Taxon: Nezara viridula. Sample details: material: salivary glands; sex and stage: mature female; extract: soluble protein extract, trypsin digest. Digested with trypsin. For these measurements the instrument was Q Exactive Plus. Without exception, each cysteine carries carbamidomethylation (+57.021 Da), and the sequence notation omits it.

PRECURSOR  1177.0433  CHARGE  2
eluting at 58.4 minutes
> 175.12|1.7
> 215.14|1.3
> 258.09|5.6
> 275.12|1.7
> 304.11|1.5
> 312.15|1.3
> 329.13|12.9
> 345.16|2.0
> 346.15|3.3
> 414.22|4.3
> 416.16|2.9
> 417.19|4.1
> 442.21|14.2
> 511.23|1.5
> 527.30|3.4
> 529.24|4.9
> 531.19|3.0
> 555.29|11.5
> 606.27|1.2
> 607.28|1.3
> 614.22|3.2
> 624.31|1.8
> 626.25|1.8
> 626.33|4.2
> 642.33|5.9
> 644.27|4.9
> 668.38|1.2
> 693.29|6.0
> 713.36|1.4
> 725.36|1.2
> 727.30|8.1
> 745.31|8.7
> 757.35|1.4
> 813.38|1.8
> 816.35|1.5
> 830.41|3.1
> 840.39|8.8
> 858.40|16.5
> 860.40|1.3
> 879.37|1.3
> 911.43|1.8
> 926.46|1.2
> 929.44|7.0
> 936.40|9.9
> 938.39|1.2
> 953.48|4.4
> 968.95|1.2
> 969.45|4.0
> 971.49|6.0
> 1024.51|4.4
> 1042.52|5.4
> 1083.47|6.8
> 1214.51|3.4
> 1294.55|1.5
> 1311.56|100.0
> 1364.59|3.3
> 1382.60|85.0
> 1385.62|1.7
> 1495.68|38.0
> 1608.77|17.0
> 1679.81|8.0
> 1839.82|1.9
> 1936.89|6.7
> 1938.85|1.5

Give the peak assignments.
175.12 -> y1 +R; 606.27 -> y5; 693.29 -> y6 +S; 879.37 -> y7 +W; 936.40 -> y8 +G; 1083.47 -> y9 +F; 1214.51 -> y10 +M; 1311.56 -> y11 +P; 1382.60 -> y12 +A; 1495.68 -> y13 +I; 1608.77 -> y14 +L; 1679.81 -> y15 +A; 840.39 -> y15++; 1839.82 -> y16 +C; 1936.89 -> y17 +P; 968.95 -> y17++; 215.14 -> b2 +LT; 417.19 -> b4 +DS; 745.31 -> b7 +PCA; 858.40 -> b8 +L; 971.49 -> b9 +I; 1042.52 -> b10 +A; 1294.55 -> y11-NH3; 1364.59 -> y12-H2O; 911.43 -> y16-H2O++; 312.15 -> b3-H2O; 727.30 -> b7-H2O; 953.48 -> b9-H2O; 1024.51 -> b10-H2O; 830.41 -> a8; 258.09 -> internal-PC; 304.11 -> internal-TDS; 329.13 -> internal-PCA; 345.16 -> internal-CAL; 416.16 -> internal-SPCA; 442.21 -> internal-PCAL; 555.29 -> internal-PCALI; 626.33 -> internal-PCALIA

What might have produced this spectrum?
LTDSPCALIAPMFGWSGNMER
Estimated probability: 99%

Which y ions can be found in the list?
y1, y5, y6, y7, y8, y9, y10, y11, y12, y13, y14, y15, y16 and y17.

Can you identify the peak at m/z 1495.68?
m/z 1495.68 represents y13, namely the last 13 residues (IAPMFGWSGNMER), charge 1+.